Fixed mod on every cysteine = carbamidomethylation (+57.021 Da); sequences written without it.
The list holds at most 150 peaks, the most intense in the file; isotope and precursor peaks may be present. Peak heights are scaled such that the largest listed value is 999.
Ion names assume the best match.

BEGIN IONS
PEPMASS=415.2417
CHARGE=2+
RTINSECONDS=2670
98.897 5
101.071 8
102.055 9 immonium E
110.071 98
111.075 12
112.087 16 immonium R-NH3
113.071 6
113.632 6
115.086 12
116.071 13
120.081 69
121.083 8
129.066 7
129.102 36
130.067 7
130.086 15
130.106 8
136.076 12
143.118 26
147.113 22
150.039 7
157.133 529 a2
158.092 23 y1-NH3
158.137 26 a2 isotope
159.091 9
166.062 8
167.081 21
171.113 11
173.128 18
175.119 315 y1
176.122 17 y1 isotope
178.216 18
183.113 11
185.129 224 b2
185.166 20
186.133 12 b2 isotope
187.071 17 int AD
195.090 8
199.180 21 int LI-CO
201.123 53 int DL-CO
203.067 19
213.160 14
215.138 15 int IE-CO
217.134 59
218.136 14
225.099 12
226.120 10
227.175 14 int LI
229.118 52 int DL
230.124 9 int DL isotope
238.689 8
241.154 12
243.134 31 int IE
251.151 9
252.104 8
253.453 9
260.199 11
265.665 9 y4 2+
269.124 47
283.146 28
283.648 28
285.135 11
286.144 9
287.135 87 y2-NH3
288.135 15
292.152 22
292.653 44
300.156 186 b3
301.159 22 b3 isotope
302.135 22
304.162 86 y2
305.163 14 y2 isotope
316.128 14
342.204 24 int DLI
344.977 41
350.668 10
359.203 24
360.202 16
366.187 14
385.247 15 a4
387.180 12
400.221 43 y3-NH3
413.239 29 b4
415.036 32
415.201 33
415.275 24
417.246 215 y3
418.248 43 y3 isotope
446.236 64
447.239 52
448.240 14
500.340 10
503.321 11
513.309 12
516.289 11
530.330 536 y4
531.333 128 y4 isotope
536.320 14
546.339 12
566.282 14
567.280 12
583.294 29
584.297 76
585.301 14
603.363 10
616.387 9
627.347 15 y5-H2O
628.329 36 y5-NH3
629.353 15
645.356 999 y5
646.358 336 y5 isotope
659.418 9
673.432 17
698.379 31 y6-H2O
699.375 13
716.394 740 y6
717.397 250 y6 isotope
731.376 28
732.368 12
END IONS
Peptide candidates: {"LADLIER": 0.99}
Error: -2.0 ppm; Cleavages seen: 6 of 6; Observed mass: 828.469 Da

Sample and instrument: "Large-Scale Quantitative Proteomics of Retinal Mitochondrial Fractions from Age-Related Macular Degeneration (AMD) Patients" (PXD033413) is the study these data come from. Taxonomy: Homo sapiens. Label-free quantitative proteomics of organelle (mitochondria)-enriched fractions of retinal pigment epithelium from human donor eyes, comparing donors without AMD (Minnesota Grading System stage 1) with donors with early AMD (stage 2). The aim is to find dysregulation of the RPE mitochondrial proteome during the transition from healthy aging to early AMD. Recorded for this sample: material: retinal pigment epithelium, organelle-enriched fraction; clinical group: no AMD (Minnesota Grading System stage 1). The protein sample was treated with trypsin for digestion. Instrument = Orbitrap Fusion Lumos.